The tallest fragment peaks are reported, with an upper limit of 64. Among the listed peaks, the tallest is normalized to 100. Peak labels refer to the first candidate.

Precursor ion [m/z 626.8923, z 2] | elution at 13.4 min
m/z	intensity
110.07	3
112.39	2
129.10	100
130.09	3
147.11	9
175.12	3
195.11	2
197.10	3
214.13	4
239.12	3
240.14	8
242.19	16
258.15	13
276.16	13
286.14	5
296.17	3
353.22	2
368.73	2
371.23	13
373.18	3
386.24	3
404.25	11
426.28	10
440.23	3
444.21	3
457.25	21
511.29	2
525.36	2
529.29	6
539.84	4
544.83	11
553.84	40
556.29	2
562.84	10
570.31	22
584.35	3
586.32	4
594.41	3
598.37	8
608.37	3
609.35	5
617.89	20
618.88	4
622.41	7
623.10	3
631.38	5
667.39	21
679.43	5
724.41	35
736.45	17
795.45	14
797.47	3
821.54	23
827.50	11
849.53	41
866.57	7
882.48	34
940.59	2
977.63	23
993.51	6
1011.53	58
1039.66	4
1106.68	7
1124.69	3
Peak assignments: 129.10: y1-18, 130.09: y1-17, 147.11: y1, 197.10: b2-17, 214.13: b2, 258.15: y2-18, 276.16: y2, 296.17: b3-17, 353.22: internal-IKE-18, 368.73: b8^2, 371.23: internal-IKE, 386.24: y3-18, 404.25: y3, 426.28: b4, 544.83: b11-18^2, 553.84: b11^2, 594.41: a6, 617.89: p-18^2, 622.41: b6, 631.38: y6, 679.43: b7, 736.45: b8, 821.54: a9, 827.50: y8, 849.53: b9, 940.59: y9, 977.63: b10, 1039.66: y10, 1106.68: b11
Sequence: GRVLPVGGIKEK (99%)
Calculated monoisotopic mass: 1251.7663 Da
Mass error: +3.0 ppm
Share of listed intensity explained: 55%
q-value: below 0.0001
Observed mass: 1251.770 Da
Residues the ladder does not order: G1-R2, P5-V6

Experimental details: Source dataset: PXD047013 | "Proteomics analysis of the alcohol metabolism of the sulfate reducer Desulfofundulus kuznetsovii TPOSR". Sampled organism(s): Desulfofundulus sp. TPOSR. Proteolytic enzyme: trypsin. Fragmentation was carried out by HCD, with Orbitrap Exploris 480 as the instrument.